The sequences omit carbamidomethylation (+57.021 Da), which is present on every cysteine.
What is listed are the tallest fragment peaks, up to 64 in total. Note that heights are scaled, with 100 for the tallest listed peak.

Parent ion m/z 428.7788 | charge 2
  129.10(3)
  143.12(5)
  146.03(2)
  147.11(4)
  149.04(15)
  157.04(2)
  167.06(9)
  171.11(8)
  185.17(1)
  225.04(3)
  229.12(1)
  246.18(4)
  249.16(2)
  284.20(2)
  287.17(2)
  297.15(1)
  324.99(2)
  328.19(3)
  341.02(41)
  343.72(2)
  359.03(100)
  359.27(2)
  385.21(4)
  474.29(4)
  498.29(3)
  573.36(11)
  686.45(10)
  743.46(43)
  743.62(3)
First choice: LGLVDIVK (99%)
Explained intensity: 37%
Backbone bonds with an ion: 7 of 7
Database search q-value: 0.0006
From protein: Poly [ADP-ribose] polymerase 1 (PARP1, P09874)
Protein positions: 557-564
Taxon: Homo sapiens
Termini: one end was not made by the enzyme
Residues whose order the peaks leave open: none
Marked peaks:
m/z 129.10: y1-H2O
m/z 143.12: a2
m/z 147.11: y1
m/z 171.11: b2
m/z 246.18: y2
m/z 284.20: b3
m/z 328.19: LVD internal
m/z 343.72: y6++
m/z 359.27: y3
m/z 385.21: GLVD internal
m/z 474.29: y4
m/z 498.29: b5
m/z 573.36: y5
m/z 686.45: y6
m/z 743.46: y7

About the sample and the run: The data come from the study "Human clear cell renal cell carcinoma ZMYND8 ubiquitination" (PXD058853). In terms of species, the sample is from Homo sapiens. The study asks how the ubiquitin ligase adaptor SPOP modifies ZMYND8 in clear cell renal cell carcinoma and drives mTOR inhibitor resistance. For this dataset, tagged ZMYND8 was co-expressed with ubiquitin and SPOP in 293T cells and immunopurified (anti-HA or anti-Flag) to map ubiquitination sites. Conditions of this sample: strain: HEK293T; material: cell lysate immunoprecipitate; genotype: overexpression of tagged ZMYND8, ubiquitin and SPOP. For digestion, trypsin was used. Acquired on LTQ Orbitrap Elite. Fragment m/z values are singly charged equivalents where a charge could be assigned, and as recorded otherwise.